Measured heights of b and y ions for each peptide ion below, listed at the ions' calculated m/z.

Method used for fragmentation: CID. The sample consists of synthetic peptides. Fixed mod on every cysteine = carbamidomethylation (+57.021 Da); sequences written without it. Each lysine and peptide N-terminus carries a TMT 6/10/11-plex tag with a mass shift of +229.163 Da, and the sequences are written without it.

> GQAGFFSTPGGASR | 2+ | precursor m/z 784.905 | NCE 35
262.1510 20 y2
287.1917 160 b1
333.1881 20 y3
390.2096 30 y4
415.2502 509 b2
440.2196 10 y9++
447.2310 60 y5
486.2874 360 b3
542.2645 30 y11++
543.3088 380 b4
544.2838 959 y6
577.7831 20 y12++
641.8124 10 y13++
645.3315 250 y7
690.3773 629 b5
732.3635 450 y8
837.4457 490 b6
879.4319 490 y9
924.4777 480 b7
1025.5254 999 b8
1026.5004 569 y10
1083.5217 679 y11
1122.5781 20 b9
1154.5588 480 y12
1179.5996 80 b10
1236.6211 80 b11
1282.6174 120 y13
1307.6582 120 b12
1394.6902 270 b13

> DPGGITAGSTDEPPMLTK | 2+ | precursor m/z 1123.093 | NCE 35
345.1971 170 b1
376.2757 70 y1
477.3234 90 y2
499.2714 20 b3
556.2928 100 b4
590.4075 80 y3
669.3769 170 b5
721.4479 30 y4
770.4246 100 b6
818.5007 120 y5
841.4617 130 b7
898.4832 80 b8
915.5535 999 y6
950.9980 200 y17++
985.5152 70 b9
1044.5961 490 y7
1086.5629 50 b10
1159.6230 60 y8
1201.5898 589 b11
1260.6707 70 y9
1330.6324 450 b12
1347.7028 60 y10
1404.7242 150 y11
1427.6852 20 b13
1475.7614 90 y12
1576.8090 130 y13
1655.7784 30 b15
1689.8931 20 y14
1746.9146 20 y15
1768.8624 30 b16
1869.9102 20 b17
1900.9888 190 y17

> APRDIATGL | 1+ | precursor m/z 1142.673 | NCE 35
398.2601 20 b2
554.3612 270 b3
669.3881 999 b4
745.4203 30 y7
782.4722 220 b5
842.4730 779 y8
853.5093 140 b6
954.5570 130 b7
1011.5784 380 b8

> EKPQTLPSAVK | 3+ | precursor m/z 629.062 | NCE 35
359.2128 110 b1
365.7367 50 y5++
376.2757 140 y1
422.2787 10 y6++
471.2946 130 b4++
472.8026 10 y7++
475.3441 110 y2
521.8185 430 b5++
546.3813 80 y3
578.3605 779 b6++
585.3582 20 y9++
633.4133 50 y4
670.4030 80 b8++
705.9215 50 b9++
716.4707 50 b2
730.4661 999 y5
755.4557 70 b10++
763.9872 60 y10++
843.5501 50 y6
941.5820 10 b4
944.5978 30 y7
1042.6298 20 b5
1155.7137 60 b6
1169.7091 30 y9

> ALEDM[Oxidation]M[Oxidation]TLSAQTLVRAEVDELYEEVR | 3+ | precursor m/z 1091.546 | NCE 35
658.3609 333 b4
937.4625 999 y7
1061.5397 166 b17++
1168.5874 999 b19++
1233.1086 166 b20++
1308.1382 333 y22++
1435.7037 166 b23++
1486.7150 166 y25++
1500.2250 666 b24++
1549.7592 333 b25++

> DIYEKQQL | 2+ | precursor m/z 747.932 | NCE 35
345.1971 150 b1
458.2812 80 b2
554.3262 90 b5++
575.8371 50 y7++
618.3555 200 b6++
621.3445 90 b3
682.3847 999 b7++
750.3871 10 b4
874.5195 80 y5
1037.5829 150 y6
1107.6450 20 b5
1150.6670 100 y7
1235.7036 20 b6

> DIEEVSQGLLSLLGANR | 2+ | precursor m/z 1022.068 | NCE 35
345.1971 370 b1
360.1990 10 y3
417.2205 100 y4
458.2812 190 b2
530.3045 170 y5
571.3380 20 y11++
587.3238 460 b3
643.3886 90 y6
716.3664 999 b4
730.4206 350 y7
793.4308 20 y15++
815.4348 759 b5
843.5047 250 y8
849.9729 10 y16++
902.4669 180 b6
956.5887 120 y9
1030.5254 100 b7
1087.5469 190 b8
1141.6688 200 y11
1200.6310 320 b9
1228.7008 749 y12
1313.7150 370 b10
1327.7692 390 y13
1400.7471 110 b11
1456.8118 340 y14
1513.8311 40 b12
1585.8544 300 y15
1626.9152 90 b13
1683.9366 80 b14
1698.9385 220 y16
1754.9738 20 b15
1869.0167 90 b16